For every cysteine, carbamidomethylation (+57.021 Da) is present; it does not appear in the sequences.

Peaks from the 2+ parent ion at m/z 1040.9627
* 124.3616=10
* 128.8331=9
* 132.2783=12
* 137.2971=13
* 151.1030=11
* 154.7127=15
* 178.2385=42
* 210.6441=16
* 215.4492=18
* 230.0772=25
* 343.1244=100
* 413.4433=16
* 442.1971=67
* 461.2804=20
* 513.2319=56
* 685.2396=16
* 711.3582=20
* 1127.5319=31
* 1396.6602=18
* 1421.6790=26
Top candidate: [+42.0106]-ANDVAM[+15.9949]FFTGEESYKGEK (confidence 90%)
Calculated mass: 2079.9095 Da; Precursor error: +0.6 ppm; Bonds covered: 7 of 17; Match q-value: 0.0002; Protein: Methyltransferase-like 26 isoform X1 (LOC113496628, A0A7E5VU93); Protein positions: 2-19; Organism: Trichoplusia ni; Observed mass: 2079.911 Da; Residues the ladder does not order: A1-D3, T9-E12, S13-Y14, K15-K18
Ion assignments:
343.1244 b3
442.1971 b4
513.2319 b5
1127.5319 y10
1421.6790 y12
230.0772 int(ND)
461.2804 y4
711.3582 y6

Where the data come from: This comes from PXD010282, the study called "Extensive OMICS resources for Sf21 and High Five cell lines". The study covers Spodoptera frugiperda and Trichoplusia ni. Recorded for this sample: strain: High Five; material: cells; extract: tryptic peptides, high pH reversed-phase prefractionated; method: MaxQuant Andromeda peak list, HCD FTMS. Digestion enzyme: trypsin. Where isotope peaks gave a fragment's charge, it was converted to its singly charged m/z.